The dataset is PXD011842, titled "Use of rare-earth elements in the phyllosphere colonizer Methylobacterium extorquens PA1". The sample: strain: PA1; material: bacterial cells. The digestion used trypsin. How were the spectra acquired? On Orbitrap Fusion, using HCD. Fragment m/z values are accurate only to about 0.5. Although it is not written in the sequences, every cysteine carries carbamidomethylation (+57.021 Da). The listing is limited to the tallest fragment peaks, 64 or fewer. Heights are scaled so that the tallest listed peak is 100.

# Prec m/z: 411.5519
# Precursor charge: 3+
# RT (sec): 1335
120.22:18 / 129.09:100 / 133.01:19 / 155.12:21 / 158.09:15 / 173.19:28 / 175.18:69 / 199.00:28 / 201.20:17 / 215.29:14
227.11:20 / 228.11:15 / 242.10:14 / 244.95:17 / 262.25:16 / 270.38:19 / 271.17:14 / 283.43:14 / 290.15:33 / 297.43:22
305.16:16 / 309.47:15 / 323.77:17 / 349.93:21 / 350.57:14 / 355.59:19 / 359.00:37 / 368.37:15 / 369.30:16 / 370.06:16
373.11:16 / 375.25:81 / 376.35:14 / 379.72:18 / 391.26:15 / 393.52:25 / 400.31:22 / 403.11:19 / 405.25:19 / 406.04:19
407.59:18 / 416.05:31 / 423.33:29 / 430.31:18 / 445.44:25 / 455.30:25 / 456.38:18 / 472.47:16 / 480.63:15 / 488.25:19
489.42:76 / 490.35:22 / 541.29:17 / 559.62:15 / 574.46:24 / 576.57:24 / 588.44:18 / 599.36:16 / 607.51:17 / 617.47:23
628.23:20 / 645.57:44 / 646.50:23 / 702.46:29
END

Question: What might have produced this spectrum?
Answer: CEIKNVNSIR
Est. probability: 0.99

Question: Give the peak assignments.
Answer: 175.18 -> y1, 290.15 -> b2, 375.25 -> y3, 376.35 -> y3 13C, 416.05 -> y7(2+), 472.47 -> y8(2+), 489.42 -> y4, 490.35 -> y4 13C, 588.44 -> y5, 702.46 -> y6

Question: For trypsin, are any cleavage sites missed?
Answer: Yes: after K4 (1 in all).

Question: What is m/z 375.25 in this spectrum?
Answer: That peak, m/z 375.25, is y3: the last 3 residues (SIR), charge 1+.